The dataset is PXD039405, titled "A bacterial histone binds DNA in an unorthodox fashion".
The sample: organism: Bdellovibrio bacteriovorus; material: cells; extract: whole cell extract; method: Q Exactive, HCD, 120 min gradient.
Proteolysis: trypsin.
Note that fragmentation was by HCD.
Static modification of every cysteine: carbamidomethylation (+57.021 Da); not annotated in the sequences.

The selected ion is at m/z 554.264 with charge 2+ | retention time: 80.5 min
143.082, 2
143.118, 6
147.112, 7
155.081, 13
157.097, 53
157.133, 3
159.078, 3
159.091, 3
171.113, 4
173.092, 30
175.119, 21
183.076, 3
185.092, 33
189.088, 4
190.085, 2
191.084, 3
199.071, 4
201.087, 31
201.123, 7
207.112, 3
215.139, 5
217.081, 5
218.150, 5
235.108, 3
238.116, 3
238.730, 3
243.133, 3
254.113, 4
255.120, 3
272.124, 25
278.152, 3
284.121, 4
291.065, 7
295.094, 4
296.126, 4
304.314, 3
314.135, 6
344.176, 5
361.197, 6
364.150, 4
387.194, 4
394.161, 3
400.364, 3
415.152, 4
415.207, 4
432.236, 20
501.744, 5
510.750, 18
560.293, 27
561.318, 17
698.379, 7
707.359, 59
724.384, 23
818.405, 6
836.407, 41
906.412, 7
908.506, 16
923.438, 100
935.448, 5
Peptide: SPSEFQAWR - very strong
Formula: C50H70N14O15 | Backbone bonds with an ion: 8 of 8 | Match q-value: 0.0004 | Organism: Bdellovibrio bacteriovorus | Neutral mass: 1106.513 Da | Order not fixed by the main ion series: none
Fragment assignments: 157.097 is a2, 159.091 is imm. W, 175.119 is y1, 185.092 is b2, 189.088 is SE-CO internal, 199.071 is SE-H2O internal, 217.081 is SE internal, 254.113 is b3-H2O, 272.124 is b3, 296.126 is PSE-H2O internal, 314.135 is PSE internal, 361.197 is y2, 364.150 is SEF internal, 415.207 is y3-NH3, 432.236 is y3, 501.744 is y8-H2O++, 510.750 is y8++, 560.293 is y4, 707.359 is y5, 836.407 is y6, 906.412 is y7-NH3, 923.438 is y7